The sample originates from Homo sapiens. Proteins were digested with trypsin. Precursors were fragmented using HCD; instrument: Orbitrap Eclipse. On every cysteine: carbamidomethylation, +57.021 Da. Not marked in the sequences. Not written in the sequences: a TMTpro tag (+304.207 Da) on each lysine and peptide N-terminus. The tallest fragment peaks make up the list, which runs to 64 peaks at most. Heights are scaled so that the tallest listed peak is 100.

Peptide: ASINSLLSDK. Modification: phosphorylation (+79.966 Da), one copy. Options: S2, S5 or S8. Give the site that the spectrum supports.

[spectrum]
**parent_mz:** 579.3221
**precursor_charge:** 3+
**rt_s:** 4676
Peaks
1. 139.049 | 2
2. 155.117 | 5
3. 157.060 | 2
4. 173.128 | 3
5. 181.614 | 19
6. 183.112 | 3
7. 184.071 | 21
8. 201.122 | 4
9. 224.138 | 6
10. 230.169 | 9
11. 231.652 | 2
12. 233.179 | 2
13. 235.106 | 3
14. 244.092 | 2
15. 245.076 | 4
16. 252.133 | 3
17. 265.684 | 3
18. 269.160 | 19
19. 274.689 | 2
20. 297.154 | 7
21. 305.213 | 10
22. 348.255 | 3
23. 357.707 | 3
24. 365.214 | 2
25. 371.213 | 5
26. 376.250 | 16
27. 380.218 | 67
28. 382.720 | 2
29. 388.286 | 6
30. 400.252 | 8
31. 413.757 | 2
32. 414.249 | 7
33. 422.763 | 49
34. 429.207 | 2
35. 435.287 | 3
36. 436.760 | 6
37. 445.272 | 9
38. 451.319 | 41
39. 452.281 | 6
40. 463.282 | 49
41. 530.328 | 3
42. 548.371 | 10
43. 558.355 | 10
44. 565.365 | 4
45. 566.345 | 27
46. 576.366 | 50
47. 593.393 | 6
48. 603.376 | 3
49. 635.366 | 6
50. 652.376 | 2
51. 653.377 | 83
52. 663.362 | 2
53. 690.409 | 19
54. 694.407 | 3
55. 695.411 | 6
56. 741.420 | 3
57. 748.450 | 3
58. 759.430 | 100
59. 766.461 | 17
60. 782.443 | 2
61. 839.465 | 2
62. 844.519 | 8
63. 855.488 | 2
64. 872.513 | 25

Modification at S5 explains b2 at 463.282, b3 at 576.366 and b4 at 690.409; modification at S2 does not. The ion evidence from y3 at 653.377 and y4 at 766.461 matches a modified S5 and not a modification on S8. The location is S5: ASINS[Phospho]LLSDK.

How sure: firm, 99%
Annotation:
- int. SI-CO, 173.128
- int. SI-H2O, 183.112
- int. SI, 201.122
- intact tag, 305.213
- a1, 348.255
- b1, 376.250
- a2, 435.287
- b2-H2O, 445.272
- y1, 451.319
- b2, 463.282
- a3, 548.371
- b3-H2O, 558.355
- y2, 566.345
- b3, 576.366
- y3-H2O, 635.366
- y3, 653.377
- b4, 690.409
- y4-H2O, 748.450
- b5-H3PO4, 759.430
- y4, 766.461
- b6-H3PO4, 872.513